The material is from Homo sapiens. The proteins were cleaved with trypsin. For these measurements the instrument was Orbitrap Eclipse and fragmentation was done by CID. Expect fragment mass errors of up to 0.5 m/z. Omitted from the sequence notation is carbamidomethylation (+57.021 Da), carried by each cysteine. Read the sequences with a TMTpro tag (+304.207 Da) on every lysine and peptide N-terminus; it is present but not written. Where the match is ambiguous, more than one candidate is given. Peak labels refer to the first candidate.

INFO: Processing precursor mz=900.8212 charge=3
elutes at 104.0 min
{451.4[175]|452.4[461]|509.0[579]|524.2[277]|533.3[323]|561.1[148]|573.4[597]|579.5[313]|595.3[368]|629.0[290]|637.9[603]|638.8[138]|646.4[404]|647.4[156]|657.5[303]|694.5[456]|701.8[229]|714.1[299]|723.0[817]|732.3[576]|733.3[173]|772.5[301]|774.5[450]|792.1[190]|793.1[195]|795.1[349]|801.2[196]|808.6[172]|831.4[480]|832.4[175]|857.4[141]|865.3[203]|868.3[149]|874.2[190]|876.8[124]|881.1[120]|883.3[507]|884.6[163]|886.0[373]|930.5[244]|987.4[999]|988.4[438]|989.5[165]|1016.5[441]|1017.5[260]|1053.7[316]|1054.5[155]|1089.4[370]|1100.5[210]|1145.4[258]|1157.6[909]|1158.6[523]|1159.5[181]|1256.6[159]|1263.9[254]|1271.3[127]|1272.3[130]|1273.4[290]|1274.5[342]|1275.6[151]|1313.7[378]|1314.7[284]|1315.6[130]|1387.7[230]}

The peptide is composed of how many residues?
Residue count: 22.

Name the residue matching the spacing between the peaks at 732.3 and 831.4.
The difference is 99.1, which corresponds to valine (V), residue mass 99.1.

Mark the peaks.
524.2 → y_4
533.3 → b_2
579.5 → y_11++
595.3 → y_5
629.0 → y_12++
646.4 → b_3
647.4 → b_3 iso1
657.5 → y_13++
714.1 → y_14++
732.3 → y_6
733.3 → y_6 iso1
772.5 → b_11++
774.5 → b_4
792.1 → b_12-H2O++
801.2 → b_12++
831.4 → y_7
832.4 → y_7 iso1
857.4 → b_13++
886.0 → b_14++
930.5 → y_8
987.4 → y_9
988.4 → y_9 iso1
1016.5 → b_6
1017.5 → b_6 iso1
1053.7 → b_17++
1089.4 → b_18++
1100.5 → y_10
1157.6 → y_11
1158.6 → y_11 iso1
1256.6 → y_12 or b_8-H2O
1263.9 → b_21++
1274.5 → b_8
1275.6 → b_8 iso1
1313.7 → y_13
1314.7 → y_13 iso1
1387.7 → b_9

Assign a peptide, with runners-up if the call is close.
#1 EVIQELEELGVGIGVVHAGYER (prob. 99%)

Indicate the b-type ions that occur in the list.
b2, b3, b4, b6, b8, b9, b11, b12, b13, b14, b17, b18 and b21.

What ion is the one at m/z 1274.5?
The identity of the m/z 1274.5 peak is b_8: the first 8 residues (EVIQELEE), charge 1+.